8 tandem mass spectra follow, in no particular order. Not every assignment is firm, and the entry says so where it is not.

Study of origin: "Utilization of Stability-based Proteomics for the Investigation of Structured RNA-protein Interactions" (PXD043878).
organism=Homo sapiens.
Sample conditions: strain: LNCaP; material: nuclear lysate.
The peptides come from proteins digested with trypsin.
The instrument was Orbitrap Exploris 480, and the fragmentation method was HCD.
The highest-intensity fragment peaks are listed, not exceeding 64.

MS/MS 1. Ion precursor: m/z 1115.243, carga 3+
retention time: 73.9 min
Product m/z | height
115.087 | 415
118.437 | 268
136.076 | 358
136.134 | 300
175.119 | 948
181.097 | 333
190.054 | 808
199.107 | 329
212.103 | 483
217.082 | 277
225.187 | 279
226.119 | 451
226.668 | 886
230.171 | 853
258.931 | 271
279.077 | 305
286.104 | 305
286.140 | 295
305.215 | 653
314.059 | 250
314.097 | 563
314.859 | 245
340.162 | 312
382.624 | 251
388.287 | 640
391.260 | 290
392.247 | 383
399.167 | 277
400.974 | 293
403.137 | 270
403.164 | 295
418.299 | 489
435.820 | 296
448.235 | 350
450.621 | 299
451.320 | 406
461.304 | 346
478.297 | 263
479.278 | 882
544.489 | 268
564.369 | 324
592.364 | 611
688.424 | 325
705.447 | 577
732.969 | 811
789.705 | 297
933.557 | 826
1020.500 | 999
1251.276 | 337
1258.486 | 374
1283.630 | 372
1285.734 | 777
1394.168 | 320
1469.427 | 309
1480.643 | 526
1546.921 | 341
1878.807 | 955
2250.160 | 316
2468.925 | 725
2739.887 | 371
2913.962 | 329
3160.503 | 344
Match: [+304.2071]-SSILLDVK[+304.2071]PWDDETDMAQLEACVR at M+1
Reliability: fairly confident, 90%
Elemental formula: C133[13C]14H238N32[15N]4O47S2
Protein match: Elongation factor 1-delta (EEF1D, P29692)
Location: 196-219
Protein's organism: Homo sapiens
Order not shown by the fragments: L5-D6, V7-K8, P9-D11, D12-D15, M16-E20, A21-V23
Fragment annotation:
m/z 175.119: y1+
m/z 448.235: y4+
m/z 1020.500: y9+
m/z 1480.643: y13+
m/z 1878.807: y16+
m/z 392.247: b1+
m/z 479.278: b2+
m/z 592.364: b3+
m/z 705.447: b4+
m/z 933.557: b6+
m/z 732.969: b8++
m/z 564.369: a3+
m/z 399.167: PWD internal
m/z 403.164: EACV internal
m/z 305.215: tag ion

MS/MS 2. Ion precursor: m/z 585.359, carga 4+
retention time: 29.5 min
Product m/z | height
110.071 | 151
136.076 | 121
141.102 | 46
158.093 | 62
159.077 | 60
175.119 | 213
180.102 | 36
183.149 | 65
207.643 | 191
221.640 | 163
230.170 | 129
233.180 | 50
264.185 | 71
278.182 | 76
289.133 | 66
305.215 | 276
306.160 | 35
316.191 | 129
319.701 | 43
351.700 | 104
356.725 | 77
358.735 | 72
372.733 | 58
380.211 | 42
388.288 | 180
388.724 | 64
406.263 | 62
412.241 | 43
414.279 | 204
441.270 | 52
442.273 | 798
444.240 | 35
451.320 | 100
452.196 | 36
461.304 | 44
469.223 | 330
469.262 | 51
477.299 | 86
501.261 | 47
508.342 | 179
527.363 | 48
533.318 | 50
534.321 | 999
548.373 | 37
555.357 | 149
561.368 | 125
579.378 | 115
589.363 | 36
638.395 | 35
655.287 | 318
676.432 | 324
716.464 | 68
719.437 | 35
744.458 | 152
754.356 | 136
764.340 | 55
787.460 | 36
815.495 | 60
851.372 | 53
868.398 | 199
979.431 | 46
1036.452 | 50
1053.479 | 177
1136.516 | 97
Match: [+304.2071]-TAGPIASAQK[+304.2071]QPAGK[+304.2071] at M+1
Reliability: confident, 98%
Elemental formula: C85[13C]21H180N22[15N]6O29
Protein match: Microtubule-associated protein 4 (MAP4, P27816)
Location: 977-991
Protein's organism: Homo sapiens
Order not shown by the fragments: P4-I5, S7-Q11
Fragment annotation:
m/z 451.320: y1+
m/z 508.342: y2+
m/z 579.378: y3+
m/z 676.432: y4+
m/z 406.263: b1+
m/z 477.299: b2+
m/z 534.321: b3+
m/z 744.458: b5+
m/z 815.495: b6+
m/z 561.368: y3-H2O+
m/z 787.460: y5-NH3+
m/z 716.464: a5+
m/z 719.437: SAQK[+304.2071] internal
m/z 305.215: tag ion

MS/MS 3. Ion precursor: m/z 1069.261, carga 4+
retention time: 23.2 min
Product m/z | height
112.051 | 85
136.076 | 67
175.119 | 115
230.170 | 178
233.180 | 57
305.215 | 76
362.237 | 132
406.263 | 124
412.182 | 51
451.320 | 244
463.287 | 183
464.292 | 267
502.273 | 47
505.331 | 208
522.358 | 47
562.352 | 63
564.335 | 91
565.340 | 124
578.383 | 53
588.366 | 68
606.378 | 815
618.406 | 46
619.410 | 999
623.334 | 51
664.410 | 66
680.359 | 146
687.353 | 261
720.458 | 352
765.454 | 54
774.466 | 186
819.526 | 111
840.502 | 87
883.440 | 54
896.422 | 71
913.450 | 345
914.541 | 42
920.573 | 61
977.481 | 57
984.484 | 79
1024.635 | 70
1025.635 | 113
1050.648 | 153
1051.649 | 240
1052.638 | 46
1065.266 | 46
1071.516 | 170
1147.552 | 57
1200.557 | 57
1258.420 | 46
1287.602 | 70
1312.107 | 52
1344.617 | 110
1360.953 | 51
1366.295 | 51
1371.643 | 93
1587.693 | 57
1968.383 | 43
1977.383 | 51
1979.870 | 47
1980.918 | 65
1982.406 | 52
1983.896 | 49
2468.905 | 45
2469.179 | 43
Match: [+304.2071]-GPPRNYQQNYQNSESGEK[+304.2071]NEGSESAPEGQAQQR at M+1
Reliability: tentative, 40%
Lower-ranked matches: [+304.2071]-GPPRNYQQNYQN[+0.9840]SESGEK[+304.2071]NEGSESAPEGQAQQR, doubtful, 25%; [+304.2071]-GPPRNYQQNYQ[+0.9840]NSESGEK[+304.2071]NEGSESAPEGQAQQR, doubtful, 20%
Protein match: Y-box-binding protein 1 (YBX1, P67809)
Location: 153-185
Protein's organism: Homo sapiens
Fragment annotation, taking the likeliest candidate:
m/z 175.119: y1+
m/z 502.273: y4+
m/z 687.353: y6+
m/z 913.450: y8+
m/z 984.484: y9+
m/z 1071.516: y10+
m/z 1200.557: y11+
m/z 1287.602: y12+
m/z 1344.617: y13+
m/z 1587.693: y15+
m/z 1312.107: y22++
m/z 362.237: b1+
m/z 623.334: b8++
m/z 680.359: b9++
m/z 1980.918: b14+
m/z 896.422: y8-NH3+
m/z 412.182: PEGQ internal
m/z 136.076: imm. Y
m/z 305.215: tag ion

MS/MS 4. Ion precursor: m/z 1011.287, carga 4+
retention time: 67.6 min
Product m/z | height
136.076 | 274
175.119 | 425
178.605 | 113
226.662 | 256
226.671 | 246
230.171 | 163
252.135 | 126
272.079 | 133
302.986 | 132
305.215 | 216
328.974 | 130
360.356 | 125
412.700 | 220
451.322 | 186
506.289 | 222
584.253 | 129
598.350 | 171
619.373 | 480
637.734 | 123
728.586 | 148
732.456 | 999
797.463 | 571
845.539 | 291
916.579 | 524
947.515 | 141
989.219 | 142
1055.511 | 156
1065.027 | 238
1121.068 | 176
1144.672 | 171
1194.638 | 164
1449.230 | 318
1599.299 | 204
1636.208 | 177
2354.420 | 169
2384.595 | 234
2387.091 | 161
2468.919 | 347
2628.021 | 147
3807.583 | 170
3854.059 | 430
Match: [+304.2071]-NSLLIAPMPTASTAQILGNNESIEPYTSNIYTRR at M+2
Reliability: doubtful, 20%
Lower-ranked matches: [+304.2071]-NSLLIAPMPTASTAQILGNNESIEPYTSN[+0.9840]IYTRR at M+1, doubtful, 15%; [+304.2071]-NSLLIAPMPTASTAQILGN[+0.9840]NESIEPYTSNIYTRR at M+1, doubtful, 10%; [+304.2071]-NSLLIAPMPTASTAQILGNN[+0.9840]ESIEPYTSNIYTRR at M+1, doubtful, 10%
Fragment annotation, taking the likeliest candidate:
m/z 175.119: y1+
m/z 506.289: b2+
m/z 619.373: b3+
m/z 732.456: b4+
m/z 845.539: b5+
m/z 916.579: b6+
m/z 1144.672: b8+
m/z 1055.511: y18-NH3++
m/z 136.076: imm. Y
m/z 305.215: tag ion

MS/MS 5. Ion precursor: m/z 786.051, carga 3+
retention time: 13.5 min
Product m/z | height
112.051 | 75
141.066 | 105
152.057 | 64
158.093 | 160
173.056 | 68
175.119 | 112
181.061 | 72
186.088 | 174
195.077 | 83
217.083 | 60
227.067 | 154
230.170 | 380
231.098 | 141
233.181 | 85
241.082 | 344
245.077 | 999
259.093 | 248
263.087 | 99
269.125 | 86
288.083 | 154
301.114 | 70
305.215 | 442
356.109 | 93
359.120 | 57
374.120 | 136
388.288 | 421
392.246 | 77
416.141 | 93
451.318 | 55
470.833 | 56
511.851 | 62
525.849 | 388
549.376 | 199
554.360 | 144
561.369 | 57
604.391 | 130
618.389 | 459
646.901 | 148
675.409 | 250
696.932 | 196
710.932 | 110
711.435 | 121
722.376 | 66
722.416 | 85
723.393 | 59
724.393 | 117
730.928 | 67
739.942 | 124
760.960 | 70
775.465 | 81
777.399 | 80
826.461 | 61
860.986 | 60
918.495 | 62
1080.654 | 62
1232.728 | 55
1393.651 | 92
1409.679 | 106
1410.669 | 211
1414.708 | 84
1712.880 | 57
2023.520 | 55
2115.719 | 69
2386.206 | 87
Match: NAK[+304.2071]K[+304.2071]GQGGAGAGDDEEED
Reliability: confident, 99%
Elemental formula: C83[13C]14H156N24[15N]4O39
Protein match: Small ribosomal subunit protein uS4 (RPS9, P46781)
Location: 177-194
Protein's organism: Homo sapiens
Order not shown by the fragments: N1-A2, Q6-G7, G10-D13, E17-D18
Fragment annotation:
m/z 263.087: y2+
m/z 186.088: b2+
m/z 618.389: b3+
m/z 525.849: b4++
m/z 554.360: b5++
m/z 646.901: b7++
m/z 675.409: b8++
m/z 710.932: b9++
m/z 860.986: b13++
m/z 918.495: b14++
m/z 245.077: y2-H2O+
m/z 374.120: y3-H2O+
m/z 730.928: b10-NH3++
m/z 158.093: a2+
m/z 288.083: GDD internal
m/z 301.114: GAGD internal
m/z 359.120: AGDD internal
m/z 305.215: tag ion
m/z 711.435: b9++ M+1

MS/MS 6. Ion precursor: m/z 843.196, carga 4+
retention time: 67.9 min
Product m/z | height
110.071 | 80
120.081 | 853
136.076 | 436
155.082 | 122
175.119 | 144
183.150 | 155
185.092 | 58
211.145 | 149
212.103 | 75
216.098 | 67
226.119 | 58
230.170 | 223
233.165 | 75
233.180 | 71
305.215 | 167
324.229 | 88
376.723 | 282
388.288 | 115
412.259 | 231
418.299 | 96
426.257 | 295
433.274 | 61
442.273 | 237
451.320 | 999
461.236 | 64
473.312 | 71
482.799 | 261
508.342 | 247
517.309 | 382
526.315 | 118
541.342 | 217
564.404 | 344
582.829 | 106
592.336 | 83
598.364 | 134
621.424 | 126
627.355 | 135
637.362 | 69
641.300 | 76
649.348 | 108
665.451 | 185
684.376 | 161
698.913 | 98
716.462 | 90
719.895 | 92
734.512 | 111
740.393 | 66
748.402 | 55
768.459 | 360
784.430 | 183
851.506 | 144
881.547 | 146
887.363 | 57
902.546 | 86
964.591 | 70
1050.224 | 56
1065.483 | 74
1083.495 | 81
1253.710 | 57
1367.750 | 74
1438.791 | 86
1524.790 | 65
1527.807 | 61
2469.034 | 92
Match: [+304.2071]-HVGPGVLSMANAGPNTN[+0.9840]GSQFFICTIK[+304.2071]
Reliability: tentative, 50%
Lower-ranked matches: [+304.2071]-HVGPGVLSMANAGPNTNGSQFFICTIK[+304.2071] at M+1, doubtful, 25%; [+304.2071]-HVGPGVLSMANAGPN[+0.9840]TNGSQFFICTIK[+304.2071], doubtful, 10%
Protein match: Peptidyl-prolyl cis-trans isomerase F, mitochondrial (PPIF, P30405)
Location: 134-160
Protein's organism: Homo sapiens
Fragment annotation, taking the likeliest candidate:
m/z 451.320: y1+
m/z 564.404: y2+
m/z 665.451: y3+
m/z 768.459: y4+
m/z 881.547: y5+
m/z 442.273: b1+
m/z 541.342: b2+
m/z 598.364: b3+
m/z 376.723: b5++
m/z 851.506: b6+
m/z 426.257: b6++
m/z 964.591: b7+
m/z 482.799: b7++
m/z 526.315: b8++
m/z 1253.710: b10+
m/z 627.355: b10++
m/z 1367.750: b11+
m/z 684.376: b11++
m/z 1438.791: b12+
m/z 719.895: b12++
m/z 748.402: b13++
m/z 517.309: b8-H2O++
m/z 582.829: b9-H2O++
m/z 155.082: GP internal
m/z 212.103: PN internal
m/z 216.098: NT internal
m/z 226.119: AGP internal
m/z 110.071: imm. H
m/z 120.081: imm. F
m/z 305.215: tag ion

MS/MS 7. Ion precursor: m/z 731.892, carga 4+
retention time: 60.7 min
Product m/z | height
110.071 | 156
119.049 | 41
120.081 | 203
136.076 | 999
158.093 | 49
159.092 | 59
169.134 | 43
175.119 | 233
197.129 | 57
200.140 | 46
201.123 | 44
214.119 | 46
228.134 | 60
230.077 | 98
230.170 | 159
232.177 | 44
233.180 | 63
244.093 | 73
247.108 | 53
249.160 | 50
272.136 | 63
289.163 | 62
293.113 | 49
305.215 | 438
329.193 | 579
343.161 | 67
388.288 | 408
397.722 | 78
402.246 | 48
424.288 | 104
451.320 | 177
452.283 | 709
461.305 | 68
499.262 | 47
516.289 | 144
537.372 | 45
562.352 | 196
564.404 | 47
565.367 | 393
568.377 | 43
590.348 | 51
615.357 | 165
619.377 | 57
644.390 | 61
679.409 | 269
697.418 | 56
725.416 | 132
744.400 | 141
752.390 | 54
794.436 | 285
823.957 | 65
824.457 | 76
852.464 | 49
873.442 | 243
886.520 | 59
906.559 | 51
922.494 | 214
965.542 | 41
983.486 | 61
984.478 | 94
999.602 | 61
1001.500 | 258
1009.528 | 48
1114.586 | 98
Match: [+304.2071]-FINDQYEK[+304.2071]YLQEEVNINR at M+1
Reliability: confident, 99%
Elemental formula: C119[13C]14H205N29[15N]4O40
Protein match: Septin-9 (SEPTIN9, Q9UHD8)
Location: 382-399
Protein's organism: Homo sapiens
Order not shown by the fragments: Y6-K8
Fragment annotation:
m/z 175.119: y1+
m/z 289.163: y2+
m/z 402.246: y3+
m/z 516.289: y4+
m/z 615.357: y5+
m/z 744.400: y6+
m/z 873.442: y7+
m/z 1001.500: y8+
m/z 1114.586: y9+
m/z 452.283: b1+
m/z 565.367: b2+
m/z 679.409: b3+
m/z 794.436: b4+
m/z 922.494: b5+
m/z 823.957: b8++
m/z 158.093: y1-NH3+
m/z 272.136: y2-NH3+
m/z 499.262: y4-NH3+
m/z 983.486: y8-H2O+
m/z 984.478: y8-NH3+
m/z 424.288: a1+
m/z 537.372: a2+
m/z 200.140: IN-CO internal
m/z 214.119: VN internal
m/z 228.134: IN internal
m/z 230.077: ND internal
m/z 244.093: DQ internal
m/z 293.113: YE internal
m/z 343.161: IND internal
m/z 562.352: EK[+304.2071] internal
m/z 725.416: YEK[+304.2071] internal
m/z 120.081: imm. F
m/z 136.076: imm. Y
m/z 305.215: tag ion
m/z 824.457: b8++ M+1

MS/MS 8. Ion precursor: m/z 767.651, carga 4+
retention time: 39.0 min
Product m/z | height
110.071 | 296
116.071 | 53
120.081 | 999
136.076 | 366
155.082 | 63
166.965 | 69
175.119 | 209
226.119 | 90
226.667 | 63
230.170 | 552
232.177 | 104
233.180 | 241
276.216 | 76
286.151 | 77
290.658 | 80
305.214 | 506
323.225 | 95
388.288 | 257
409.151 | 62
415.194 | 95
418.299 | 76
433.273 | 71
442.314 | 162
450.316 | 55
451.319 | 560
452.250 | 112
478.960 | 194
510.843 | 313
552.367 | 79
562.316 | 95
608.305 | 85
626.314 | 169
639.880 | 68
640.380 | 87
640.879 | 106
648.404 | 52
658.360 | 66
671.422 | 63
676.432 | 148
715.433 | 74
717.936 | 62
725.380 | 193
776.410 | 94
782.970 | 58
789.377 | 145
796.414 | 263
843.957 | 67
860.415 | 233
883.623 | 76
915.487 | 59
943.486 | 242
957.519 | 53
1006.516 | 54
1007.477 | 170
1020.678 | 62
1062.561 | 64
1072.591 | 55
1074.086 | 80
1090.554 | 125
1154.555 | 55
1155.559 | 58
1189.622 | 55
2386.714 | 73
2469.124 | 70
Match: [+304.2071]-M[+15.9949]SSYAFFVQTC[+47.9847]REEHK[+304.2071]K[+304.2071]
Reliability: fairly confident, 85%
Elemental formula: C116[13C]21H214N28[15N]6O40S2
Order not shown by the fragments: V8-Q9, T10-C11
Fragment annotation:
m/z 451.319: y1+
m/z 883.623: y2+
m/z 442.314: y2++
m/z 1020.678: y3+
m/z 510.843: y3++
m/z 639.880: y5++
m/z 717.936: y6++
m/z 478.960: y6+++
m/z 843.957: y8++
m/z 957.519: y10++
m/z 452.250: b1+
m/z 626.314: b3+
m/z 789.377: b4+
m/z 860.415: b5+
m/z 1007.477: b6+
m/z 1154.555: b7+
m/z 562.316: b3-CH4SO+
m/z 608.305: b3-H2O+
m/z 725.380: b4-CH4SO+
m/z 796.414: b5-CH4SO+
m/z 943.486: b6-CH4SO+
m/z 1090.554: b7-CH4SO+
m/z 1189.622: b8-CH4SO+
m/z 286.151: RE internal
m/z 409.151: TC[+47.9847]R internal
m/z 415.194: REE internal
m/z 110.071: imm. H
m/z 120.081: imm. F
m/z 136.076: imm. Y
m/z 305.214: tag ion
m/z 640.380: y5++ M+1
m/z 640.879: y5++ M+2
m/z 1155.559: b7+ M+1